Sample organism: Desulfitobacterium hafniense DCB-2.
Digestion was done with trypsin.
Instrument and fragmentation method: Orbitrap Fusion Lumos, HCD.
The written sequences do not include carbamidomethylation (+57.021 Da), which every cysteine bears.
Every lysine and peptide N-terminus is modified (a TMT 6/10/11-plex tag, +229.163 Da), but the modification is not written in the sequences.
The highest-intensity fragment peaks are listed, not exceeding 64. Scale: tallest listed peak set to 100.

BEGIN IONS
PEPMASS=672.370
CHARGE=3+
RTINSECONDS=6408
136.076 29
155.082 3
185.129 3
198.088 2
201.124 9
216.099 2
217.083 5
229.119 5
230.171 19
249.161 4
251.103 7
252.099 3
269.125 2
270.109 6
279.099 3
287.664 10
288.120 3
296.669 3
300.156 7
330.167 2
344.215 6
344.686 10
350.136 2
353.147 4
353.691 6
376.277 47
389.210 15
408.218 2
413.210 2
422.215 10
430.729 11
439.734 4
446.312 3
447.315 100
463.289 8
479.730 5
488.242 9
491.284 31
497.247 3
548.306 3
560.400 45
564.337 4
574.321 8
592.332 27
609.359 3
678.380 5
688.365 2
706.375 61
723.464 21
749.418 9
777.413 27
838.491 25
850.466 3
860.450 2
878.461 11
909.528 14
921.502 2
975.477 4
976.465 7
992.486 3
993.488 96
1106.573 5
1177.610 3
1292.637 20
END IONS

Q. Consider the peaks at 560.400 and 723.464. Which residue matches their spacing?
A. Difference 163.064, in line with tyrosine (Y) (residue mass 163.063).

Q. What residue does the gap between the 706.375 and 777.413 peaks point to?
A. The gap amounts to 71.038; the matching residue is alanine (A) at residue mass 71.037.

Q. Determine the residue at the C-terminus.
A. Lysine, K.

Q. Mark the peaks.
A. y1 +K at 376.277, y2 +A at 447.315, y3 +L at 560.400, y4 +Y at 723.464, y5 +D at 838.491, y6 +A at 909.528, b2 +GG at 344.215, b3 +F at 491.284, b4 +T at 592.332, b5 +N at 706.375, b6 +A at 777.413, b7 +T at 878.461, b8 +D at 993.488, b9 +L at 1106.573, b10 +A at 1177.610, b11 +D at 1292.637, b4-H2O at 574.321, b5-H2O at 688.365, b7-H2O at 860.450, b8-H2O at 975.477, b8-NH3 at 976.465, a3 at 463.289, a4 at 564.337, a5 at 678.380, a6 at 749.418, a7 at 850.466, internal-LA at 185.129, internal-TN-H2O at 198.088, internal-DL-CO at 201.124, internal-TN at 216.099, internal-TD at 217.083, internal-DL at 229.119, internal-DY-CO at 251.103, internal-ATD-H2O at 270.109, internal-DY at 279.099, internal-ATD at 288.120, internal-DLA at 300.156, internal-TDL at 330.167, internal-ADY at 350.136, immonium Y at 136.076, intact tag at 230.171

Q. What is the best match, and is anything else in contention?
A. GGFTNATDLADYLAK (99%)

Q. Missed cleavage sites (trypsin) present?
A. None were missed.

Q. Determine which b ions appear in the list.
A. b2, b3, b4, b5, b6, b7, b8, b9, b10 and b11.